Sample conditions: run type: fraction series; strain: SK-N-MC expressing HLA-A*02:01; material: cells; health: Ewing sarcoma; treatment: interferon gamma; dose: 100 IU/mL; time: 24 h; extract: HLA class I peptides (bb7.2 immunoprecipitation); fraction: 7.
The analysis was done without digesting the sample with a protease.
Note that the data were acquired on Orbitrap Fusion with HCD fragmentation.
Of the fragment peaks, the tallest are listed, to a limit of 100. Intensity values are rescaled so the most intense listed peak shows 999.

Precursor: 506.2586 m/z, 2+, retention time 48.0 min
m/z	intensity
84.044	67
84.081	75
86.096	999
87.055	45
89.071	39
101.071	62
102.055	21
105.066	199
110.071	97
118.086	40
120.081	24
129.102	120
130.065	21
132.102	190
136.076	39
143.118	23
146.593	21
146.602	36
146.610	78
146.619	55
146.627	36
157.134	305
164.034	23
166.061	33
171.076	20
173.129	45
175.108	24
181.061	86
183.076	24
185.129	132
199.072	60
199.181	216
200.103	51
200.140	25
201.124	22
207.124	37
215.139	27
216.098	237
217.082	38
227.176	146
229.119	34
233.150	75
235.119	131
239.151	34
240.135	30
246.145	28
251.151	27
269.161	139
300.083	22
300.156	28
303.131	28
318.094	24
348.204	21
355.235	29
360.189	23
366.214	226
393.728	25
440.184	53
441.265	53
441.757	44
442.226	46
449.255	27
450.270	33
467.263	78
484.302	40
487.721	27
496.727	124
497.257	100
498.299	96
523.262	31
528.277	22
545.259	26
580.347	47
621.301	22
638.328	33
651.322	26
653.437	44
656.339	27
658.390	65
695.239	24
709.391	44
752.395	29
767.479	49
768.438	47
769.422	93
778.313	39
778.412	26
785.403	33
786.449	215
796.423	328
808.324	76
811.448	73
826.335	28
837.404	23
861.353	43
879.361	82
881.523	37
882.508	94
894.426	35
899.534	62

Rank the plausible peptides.
SQSELTPHL (99%)

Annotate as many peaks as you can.
Imm-E-H2O at 84.044, Imm-L/I at 86.096, Imm-Q at 101.071, Imm-E at 102.055, Imm-H at 110.071, y1 at 132.102, b2-NH3 at 199.072, b2 at 216.098, y2-H2O at 251.151, y2 at 269.161, b3 at 303.131, y3-H2O at 348.204, y3 at 366.214, y4-H2O at 449.255, y4 at 467.263, prec-H2O^2 at 497.257, b5 at 545.259, y5 at 580.347, y6 at 709.391, y7-H2O at 778.412, y7 at 796.423
Another precursor seems to contribute: ILQKGLNNL (2+, m/z 506.81): b2 at 227.176, y2 at 246.145, b3 at 355.235, y3 at 360.189, b6 at 653.437, y6 at 658.390, b7 at 767.479, y7 at 786.449, b8 at 881.523, y8 at 899.534